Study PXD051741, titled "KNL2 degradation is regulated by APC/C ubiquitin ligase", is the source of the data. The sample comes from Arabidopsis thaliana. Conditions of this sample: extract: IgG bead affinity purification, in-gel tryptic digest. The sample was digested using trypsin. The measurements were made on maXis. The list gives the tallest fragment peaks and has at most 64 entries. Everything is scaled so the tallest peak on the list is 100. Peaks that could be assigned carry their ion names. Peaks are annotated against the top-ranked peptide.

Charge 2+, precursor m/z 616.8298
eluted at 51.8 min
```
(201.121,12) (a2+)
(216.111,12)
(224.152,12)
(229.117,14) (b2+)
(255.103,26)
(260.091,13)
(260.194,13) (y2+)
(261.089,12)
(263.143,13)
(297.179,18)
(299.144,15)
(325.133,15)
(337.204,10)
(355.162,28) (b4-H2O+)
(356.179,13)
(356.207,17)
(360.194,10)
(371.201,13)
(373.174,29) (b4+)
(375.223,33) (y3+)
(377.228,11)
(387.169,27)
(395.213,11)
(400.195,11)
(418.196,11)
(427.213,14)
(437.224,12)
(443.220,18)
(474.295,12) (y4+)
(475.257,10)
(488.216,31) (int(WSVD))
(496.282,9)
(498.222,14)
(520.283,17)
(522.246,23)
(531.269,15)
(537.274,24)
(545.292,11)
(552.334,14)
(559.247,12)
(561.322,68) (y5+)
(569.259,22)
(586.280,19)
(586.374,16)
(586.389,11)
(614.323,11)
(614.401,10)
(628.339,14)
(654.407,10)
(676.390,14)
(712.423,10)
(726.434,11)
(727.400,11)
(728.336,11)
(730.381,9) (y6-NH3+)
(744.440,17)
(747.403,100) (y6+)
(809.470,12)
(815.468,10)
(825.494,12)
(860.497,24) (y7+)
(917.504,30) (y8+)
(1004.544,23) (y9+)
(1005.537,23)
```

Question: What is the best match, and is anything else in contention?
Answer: DLSGLWSVDLK (99%)

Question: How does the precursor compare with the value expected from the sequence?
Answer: Theoretical m/z 616.8297; mass error +0.2 ppm.

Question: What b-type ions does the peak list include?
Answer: b2 and b4.

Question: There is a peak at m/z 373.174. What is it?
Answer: The ion observed at m/z 373.174 is b4+. It represents the first 4 residues (DLSG), charge 1+.

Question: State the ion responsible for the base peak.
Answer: What appears at m/z 747.403 is y6+, namely the last 6 residues (WSVDLK), charge 1+.